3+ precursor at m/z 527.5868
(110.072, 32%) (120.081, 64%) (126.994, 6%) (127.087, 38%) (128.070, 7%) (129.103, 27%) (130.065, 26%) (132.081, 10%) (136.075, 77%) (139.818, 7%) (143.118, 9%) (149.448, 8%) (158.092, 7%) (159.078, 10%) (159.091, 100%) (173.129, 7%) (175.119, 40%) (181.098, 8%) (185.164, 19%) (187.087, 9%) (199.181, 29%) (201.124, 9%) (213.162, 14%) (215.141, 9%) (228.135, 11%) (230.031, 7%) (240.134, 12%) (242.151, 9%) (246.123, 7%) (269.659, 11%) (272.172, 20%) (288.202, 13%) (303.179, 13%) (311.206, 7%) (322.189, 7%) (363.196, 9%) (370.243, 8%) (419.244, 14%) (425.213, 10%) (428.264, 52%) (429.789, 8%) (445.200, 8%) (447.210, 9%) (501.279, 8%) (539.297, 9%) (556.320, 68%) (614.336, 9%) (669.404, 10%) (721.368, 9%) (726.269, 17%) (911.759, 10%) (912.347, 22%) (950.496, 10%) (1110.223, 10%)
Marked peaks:
mz,ion
175.119,y1 +R
272.172,y2 +P
428.264,y4 +GV
556.320,y5 +Q
669.404,y6 +L
726.269,b7
912.347,b8 +W
158.092,y1-NH3
539.297,y5-NH3
110.072,imm(H)
159.091,imm(W)
Possible identities:
1. HSVDDDGWLQGVPR, 90%
Molecular formula: C68H101N21O23
Matched intensity: 38%
Backbone bonds with an ion: 6 of 13

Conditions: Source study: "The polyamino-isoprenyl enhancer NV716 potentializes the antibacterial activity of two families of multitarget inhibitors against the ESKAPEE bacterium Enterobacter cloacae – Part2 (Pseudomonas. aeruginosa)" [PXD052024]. Sample from Pseudomonas aeruginosa BWHPSA046. Sample conditions: strain: PAO1; material: total cell lysate; extract: streptavidin enrichment of desthiobiotin-clicked proteins. Digestion of the proteins employed trypsin. Acquisition instrument: Q Exactive Plus. Fragment m/z values are singly charged equivalents where a charge could be assigned, and as recorded otherwise.